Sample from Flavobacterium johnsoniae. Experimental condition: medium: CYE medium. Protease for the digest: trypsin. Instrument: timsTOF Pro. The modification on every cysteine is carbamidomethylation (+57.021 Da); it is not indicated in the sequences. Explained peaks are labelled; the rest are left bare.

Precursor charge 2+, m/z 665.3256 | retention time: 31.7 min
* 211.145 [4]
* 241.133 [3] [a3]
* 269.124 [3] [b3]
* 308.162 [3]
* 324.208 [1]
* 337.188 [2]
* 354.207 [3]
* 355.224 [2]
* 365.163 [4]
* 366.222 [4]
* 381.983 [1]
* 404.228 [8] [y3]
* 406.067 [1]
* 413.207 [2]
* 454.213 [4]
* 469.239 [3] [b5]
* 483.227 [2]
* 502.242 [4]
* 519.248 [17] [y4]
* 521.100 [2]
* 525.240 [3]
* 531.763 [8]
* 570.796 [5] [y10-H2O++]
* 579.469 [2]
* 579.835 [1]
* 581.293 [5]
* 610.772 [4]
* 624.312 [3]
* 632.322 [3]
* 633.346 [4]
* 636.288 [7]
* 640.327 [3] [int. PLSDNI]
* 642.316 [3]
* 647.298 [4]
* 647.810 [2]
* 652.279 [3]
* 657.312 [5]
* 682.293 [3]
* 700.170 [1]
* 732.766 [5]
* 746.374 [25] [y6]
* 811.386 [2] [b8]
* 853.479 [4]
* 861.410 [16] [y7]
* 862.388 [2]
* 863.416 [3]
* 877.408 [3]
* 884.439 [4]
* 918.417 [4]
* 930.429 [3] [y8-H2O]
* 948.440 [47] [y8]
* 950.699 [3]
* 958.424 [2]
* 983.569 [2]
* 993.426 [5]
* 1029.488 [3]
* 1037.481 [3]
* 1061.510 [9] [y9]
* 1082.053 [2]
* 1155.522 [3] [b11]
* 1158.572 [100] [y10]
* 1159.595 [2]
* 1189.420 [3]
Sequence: GNPLSDNIDTQR
Reliability: 99%
Modifications: none
Chemical formula: C53H88N18O22
Precursor error: +3.4 ppm
Intensity explained: 62%
Backbone bonds with an ion: 8 of 11
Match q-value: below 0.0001
Taxon: Flavobacterium johnsoniae